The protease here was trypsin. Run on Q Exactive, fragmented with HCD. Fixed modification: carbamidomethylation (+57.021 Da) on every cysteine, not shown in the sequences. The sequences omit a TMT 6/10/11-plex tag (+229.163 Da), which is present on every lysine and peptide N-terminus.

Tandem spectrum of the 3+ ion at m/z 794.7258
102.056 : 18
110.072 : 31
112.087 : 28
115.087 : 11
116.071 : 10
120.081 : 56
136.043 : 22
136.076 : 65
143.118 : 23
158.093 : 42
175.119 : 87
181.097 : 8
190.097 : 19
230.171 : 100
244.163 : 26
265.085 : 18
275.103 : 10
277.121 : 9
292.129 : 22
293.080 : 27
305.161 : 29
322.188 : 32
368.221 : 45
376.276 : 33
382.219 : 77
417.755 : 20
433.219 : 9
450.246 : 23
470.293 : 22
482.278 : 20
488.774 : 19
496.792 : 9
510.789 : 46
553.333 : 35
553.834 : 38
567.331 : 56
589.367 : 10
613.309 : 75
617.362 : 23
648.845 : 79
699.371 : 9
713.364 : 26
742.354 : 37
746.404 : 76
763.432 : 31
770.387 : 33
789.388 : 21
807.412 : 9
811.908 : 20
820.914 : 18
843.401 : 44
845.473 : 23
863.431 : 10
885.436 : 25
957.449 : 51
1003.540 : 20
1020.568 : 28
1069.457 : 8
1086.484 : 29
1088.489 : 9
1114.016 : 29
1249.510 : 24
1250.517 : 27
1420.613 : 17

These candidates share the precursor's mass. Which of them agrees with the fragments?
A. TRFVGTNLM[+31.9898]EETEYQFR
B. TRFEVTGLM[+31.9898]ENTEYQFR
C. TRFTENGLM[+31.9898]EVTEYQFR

TRFEVTGLM[+31.9898]ENTEYQFR, option B. Compare the matched b and y ions: 10 for A, 21 for B and 11 for C.

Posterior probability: 0.90
Peak identities:
102.056: E immonium
112.087: R-17 immonium
120.081: F immonium
136.076: Y immonium
158.093: y1-17
175.119: y1
230.171: whole tag
244.163: b2^2
265.085: int(M[+31.9898]E-28)
277.121: int(LM[+31.9898])
292.129: int(YQ)
293.080: int(M[+31.9898]E)
305.161: y2-17
322.188: y2
382.219: b4^2
433.219: y3-17
450.246: y3
470.293: b2-17
482.278: b6^2
510.789: b7^2
567.331: b8^2
613.309: y4
617.362: b3-17
648.845: b9^2
713.364: b10^2
742.354: y5
746.404: b4-17
763.432: b4
770.387: b11^2
811.908: b12-18^2
820.914: b12^2
843.401: y6
845.473: b5-17
885.436: b13^2
957.449: y7
1003.540: b7-17
1020.568: b7
1069.457: y8-17
1086.484: y8
1249.510: y9
1250.517: y9 isotope